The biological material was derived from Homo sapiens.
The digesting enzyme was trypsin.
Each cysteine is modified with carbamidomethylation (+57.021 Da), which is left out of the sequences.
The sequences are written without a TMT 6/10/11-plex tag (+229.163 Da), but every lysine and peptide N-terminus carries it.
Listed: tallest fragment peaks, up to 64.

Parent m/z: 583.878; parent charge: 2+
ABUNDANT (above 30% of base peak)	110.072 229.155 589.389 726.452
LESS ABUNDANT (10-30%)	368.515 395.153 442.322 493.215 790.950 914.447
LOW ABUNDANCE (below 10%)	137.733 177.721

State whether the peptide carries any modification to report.
The answer is no.

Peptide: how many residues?
Number of residues: 8.

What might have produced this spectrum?
VLFHVLPL (prob. 0.95)

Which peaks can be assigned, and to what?
110.07  H immonium
229.16  y2
442.32  b2
589.39  b3
726.45  b4

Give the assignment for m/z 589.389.
m/z 589.389: b3, the first 3 residues (VLF), charge 1+.